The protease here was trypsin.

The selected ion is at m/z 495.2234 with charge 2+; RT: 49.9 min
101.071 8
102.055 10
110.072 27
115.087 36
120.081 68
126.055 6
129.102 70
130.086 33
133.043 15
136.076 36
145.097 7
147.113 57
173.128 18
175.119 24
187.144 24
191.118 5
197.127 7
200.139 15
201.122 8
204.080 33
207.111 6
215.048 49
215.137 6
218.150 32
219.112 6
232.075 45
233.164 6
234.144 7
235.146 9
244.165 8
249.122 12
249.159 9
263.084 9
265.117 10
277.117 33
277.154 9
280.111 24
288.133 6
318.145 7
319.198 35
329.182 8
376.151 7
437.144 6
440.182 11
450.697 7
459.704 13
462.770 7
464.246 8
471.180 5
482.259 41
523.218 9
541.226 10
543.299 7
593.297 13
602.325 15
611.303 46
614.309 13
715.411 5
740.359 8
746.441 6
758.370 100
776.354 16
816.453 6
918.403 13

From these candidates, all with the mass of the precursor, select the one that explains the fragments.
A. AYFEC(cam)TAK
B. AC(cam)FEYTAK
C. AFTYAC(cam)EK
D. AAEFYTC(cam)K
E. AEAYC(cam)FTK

B, i.e. AC(cam)FEYTAK. The counts of b and y ions that match are 5 for A, 9 for B, 4 for C, 3 for D and 3 for E.

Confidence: 0.99
Fragment assignments:
ion	m/z
immonium E	102.06
immonium F	120.08
y1-H2O	129.10
y1-NH3	130.09
immonium C(cam)	133.04
immonium Y	136.08
y1	147.11
y2-H2O	200.14
y2-NH3	201.12
a2	204.08
y2	218.15
b2	232.08
int FE-CO	249.12
int YT	265.12
int FE	277.12
y3	319.20
int FEY	440.18
y7-H2O++	450.70
y7++	459.70
y4-H2O	464.25
y4	482.26
int FEYT	541.23
y5-H2O	593.30
y5	611.30
y6-H2O	740.36
y6	758.37
y7	918.40